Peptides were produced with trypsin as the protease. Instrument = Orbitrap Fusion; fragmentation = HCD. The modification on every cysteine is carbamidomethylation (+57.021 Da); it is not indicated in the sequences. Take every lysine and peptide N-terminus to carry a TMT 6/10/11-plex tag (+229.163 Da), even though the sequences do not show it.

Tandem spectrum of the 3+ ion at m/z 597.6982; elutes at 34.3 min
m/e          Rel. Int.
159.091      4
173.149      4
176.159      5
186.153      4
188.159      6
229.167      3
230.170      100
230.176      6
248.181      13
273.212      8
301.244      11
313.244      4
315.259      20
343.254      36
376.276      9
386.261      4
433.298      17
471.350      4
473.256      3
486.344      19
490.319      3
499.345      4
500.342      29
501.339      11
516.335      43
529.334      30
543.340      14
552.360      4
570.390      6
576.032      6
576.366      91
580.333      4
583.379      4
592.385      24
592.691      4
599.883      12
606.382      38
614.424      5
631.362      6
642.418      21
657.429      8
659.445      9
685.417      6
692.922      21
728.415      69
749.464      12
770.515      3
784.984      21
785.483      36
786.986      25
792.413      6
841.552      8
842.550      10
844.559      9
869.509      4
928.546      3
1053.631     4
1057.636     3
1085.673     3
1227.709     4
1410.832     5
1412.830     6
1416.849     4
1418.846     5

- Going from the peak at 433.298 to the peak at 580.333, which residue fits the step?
  Spacing 147.035 -> methionine (M) with oxidation, residue mass 147.035.

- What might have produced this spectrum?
  LWLKPDM[Oxidation]GK
Match probability: 99%
Not ruled out: none

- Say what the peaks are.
  y1+ (376.276), y2+ (433.298), y3+ (580.333), y5+ (792.413), b1+ (343.254), b2+ (529.334), b3+ (642.418), b4++ (500.342), b6++ (606.382), y3-CH4SO+ (516.335), y4-CH4SO+ (631.362), y5-CH4SO+ (728.415), y6-CH4SO+ (1085.673), a1+ (315.259), a2+ (501.339), a3+ (614.424), precursor-CH4SO+++ (576.366), int. WLK (657.429), imm(W) (159.091), tag ion (230.170)

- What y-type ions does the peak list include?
  y1, y2, y3 and y5.

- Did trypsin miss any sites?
  Missed cleavages: none.

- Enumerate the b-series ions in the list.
  b1, b2, b3, b4 and b6.

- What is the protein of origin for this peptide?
  Rabphilin-3A (Rph3a, P47709), residues 582 to 590.